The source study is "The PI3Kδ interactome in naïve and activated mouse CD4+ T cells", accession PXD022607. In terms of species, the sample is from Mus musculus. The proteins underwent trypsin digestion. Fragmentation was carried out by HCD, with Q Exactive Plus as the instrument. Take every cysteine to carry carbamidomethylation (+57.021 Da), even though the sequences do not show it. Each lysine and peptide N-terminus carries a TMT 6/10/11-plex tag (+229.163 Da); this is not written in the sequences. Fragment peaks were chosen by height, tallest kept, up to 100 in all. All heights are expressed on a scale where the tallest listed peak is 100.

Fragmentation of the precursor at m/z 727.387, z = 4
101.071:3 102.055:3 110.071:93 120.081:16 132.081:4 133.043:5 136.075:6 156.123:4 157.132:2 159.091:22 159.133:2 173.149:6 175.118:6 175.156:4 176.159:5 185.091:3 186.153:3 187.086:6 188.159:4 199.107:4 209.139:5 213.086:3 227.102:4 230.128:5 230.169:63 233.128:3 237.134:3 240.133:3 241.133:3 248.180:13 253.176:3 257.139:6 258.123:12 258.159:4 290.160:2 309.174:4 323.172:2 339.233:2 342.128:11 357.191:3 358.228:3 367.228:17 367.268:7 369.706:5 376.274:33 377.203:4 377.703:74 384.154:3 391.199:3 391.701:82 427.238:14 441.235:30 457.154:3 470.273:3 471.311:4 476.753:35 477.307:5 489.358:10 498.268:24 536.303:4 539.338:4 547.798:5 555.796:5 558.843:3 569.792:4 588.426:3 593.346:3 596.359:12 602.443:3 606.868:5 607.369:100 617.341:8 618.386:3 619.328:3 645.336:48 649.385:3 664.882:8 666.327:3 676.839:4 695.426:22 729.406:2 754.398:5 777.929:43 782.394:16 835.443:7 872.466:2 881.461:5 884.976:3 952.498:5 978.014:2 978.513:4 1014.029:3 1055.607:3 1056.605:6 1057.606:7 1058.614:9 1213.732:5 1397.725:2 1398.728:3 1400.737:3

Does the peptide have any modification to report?
No.

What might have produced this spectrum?
HMFHVAWVDPEDPYKGYK
Est. probability: 99%

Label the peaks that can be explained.
102.055,E immonium
110.071,H immonium
120.081,F immonium
136.075,Y immonium
159.091,W immonium
185.091,internal-DP-CO
199.107,internal-PE-CO
209.139,internal-HV-CO
213.086,internal-DP
227.102,internal-PE
230.128,internal-AW-CO
230.169,tag ion
237.134,internal-HV
258.123,internal-AW
323.172,b(3)(2+)
339.233,a(1)
342.128,internal-DPE
357.191,internal-VAW
367.228,b(1)
376.274,y(1)
391.701,b(4)(2+)
441.235,b(5)(2+)
457.154,internal-DPED
470.273,a(2)
476.753,b(6)(2+)
477.307,y(4)(2+)
498.268,b(2)
539.338,y(2)
558.843,y(5)(2+)
569.792,b(7)(2+)
596.359,y(3)
607.369,y(6)(2+)
617.341,a(3)
619.328,b(8)(2+)
645.336,b(3)
664.882,y(7)(2+)
676.839,b(9)(2+)
729.406,y(8)(2+)
754.398,a(4)
777.929,y(9)(2+)
782.394,b(4)
835.443,y(10)(2+)
881.461,b(5)
884.976,y(11)(2+)
952.498,b(6)
978.014,y(12)(2+)
978.513,y(12)(2+) iso1
1213.732,y(6)

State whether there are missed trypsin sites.
The number of missed sites is 1: after K15.

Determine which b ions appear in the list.
b1, b2, b3, b4, b5, b6, b7, b8 and b9.

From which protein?
Acetyl-CoA carboxylase 1 (Acaca, Q5SWU9), residues 1731 to 1748.

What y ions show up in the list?
y1, y2, y3, y4, y5, y6, y7, y8, y9, y10, y11 and y12.